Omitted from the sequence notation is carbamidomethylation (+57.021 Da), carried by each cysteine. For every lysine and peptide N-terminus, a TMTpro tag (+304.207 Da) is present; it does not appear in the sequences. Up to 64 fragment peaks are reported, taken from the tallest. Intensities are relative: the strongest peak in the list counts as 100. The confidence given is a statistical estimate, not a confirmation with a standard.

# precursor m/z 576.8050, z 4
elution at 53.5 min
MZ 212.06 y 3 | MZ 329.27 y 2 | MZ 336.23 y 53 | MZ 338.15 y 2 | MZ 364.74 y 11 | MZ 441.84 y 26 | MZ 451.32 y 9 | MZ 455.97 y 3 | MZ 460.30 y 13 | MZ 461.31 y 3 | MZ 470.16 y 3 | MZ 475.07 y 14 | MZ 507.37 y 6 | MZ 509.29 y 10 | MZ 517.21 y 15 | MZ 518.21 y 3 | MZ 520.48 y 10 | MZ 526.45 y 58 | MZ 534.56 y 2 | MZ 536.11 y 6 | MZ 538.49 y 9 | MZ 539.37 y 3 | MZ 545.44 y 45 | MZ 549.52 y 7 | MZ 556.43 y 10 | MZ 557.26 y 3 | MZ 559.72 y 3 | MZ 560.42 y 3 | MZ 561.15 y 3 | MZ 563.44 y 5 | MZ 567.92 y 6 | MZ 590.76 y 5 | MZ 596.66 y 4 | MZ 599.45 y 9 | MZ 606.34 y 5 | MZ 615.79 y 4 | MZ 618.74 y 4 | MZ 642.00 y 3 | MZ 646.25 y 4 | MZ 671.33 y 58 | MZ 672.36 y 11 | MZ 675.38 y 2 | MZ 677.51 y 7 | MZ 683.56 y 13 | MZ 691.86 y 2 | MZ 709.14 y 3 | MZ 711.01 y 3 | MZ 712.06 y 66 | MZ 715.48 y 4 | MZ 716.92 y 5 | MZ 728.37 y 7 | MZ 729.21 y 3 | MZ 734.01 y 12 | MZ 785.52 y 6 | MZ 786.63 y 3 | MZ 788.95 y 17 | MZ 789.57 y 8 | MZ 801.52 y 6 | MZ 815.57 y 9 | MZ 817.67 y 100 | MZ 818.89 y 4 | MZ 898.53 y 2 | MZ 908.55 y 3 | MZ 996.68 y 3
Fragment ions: none
Best candidate: unknown
Neutral mass: 2303.191 Da

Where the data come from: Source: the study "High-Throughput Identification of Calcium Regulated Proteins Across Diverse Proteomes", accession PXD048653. Sample from Homo sapiens. Digested with trypsin. Which instrument and fragmentation? Orbitrap Eclipse and CID. Expect fragment mass errors of up to 0.5 m/z.